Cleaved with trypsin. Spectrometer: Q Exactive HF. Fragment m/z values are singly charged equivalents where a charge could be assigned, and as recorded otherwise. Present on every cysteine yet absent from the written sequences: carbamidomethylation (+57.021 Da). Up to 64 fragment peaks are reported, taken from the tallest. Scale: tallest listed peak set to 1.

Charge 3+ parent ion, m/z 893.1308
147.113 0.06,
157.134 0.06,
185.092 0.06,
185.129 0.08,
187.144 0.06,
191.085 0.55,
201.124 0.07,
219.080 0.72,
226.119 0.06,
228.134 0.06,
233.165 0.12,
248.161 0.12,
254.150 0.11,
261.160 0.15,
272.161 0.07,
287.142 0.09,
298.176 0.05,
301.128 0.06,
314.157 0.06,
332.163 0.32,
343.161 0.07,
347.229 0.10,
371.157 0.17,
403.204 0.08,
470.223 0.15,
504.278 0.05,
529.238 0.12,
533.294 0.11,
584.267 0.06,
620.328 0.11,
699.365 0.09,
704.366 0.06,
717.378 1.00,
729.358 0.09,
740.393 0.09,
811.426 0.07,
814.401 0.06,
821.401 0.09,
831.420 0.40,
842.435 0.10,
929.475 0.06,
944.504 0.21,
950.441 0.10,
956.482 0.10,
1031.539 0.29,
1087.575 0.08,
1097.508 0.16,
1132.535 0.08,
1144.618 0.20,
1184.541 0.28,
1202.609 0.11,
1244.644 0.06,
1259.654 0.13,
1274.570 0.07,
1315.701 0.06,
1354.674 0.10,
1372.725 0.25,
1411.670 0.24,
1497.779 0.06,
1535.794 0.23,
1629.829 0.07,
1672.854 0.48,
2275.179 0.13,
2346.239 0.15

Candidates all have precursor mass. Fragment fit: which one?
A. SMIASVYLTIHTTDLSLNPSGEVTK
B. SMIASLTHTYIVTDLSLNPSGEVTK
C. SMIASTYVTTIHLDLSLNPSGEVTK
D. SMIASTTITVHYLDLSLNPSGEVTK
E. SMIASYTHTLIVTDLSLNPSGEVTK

D - SMIASTTITVHYLDLSLNPSGEVTK. Matched b and y ions by option: 16 for A, 17 for B, 17 for C, 19 for D and 16 for E.

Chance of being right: 0.99
Assigned peaks:
147.113: y1
157.134: internal IA-CO
185.092: internal PS
185.129: internal IA
191.085: a2
201.124: internal TV
219.080: b2
228.134: internal LN
248.161: y2
254.150: internal IAS-H2O
272.161: internal IAS
301.128: internal HY
314.157: b3-H2O
332.163: b3
347.229: y3
371.157: internal PSGE
403.204: b4
470.223: internal PSGEV
529.238: internal HYLD
533.294: y5
620.328: y6
699.365: y7-H2O
717.378: y7
814.401: y8-NH3
831.420: y8
944.504: y9
1031.539: y10
1144.618: y11
1259.654: y12
1372.725: y13
1535.794: y14
1672.854: y15
2275.179: y21
2346.239: y22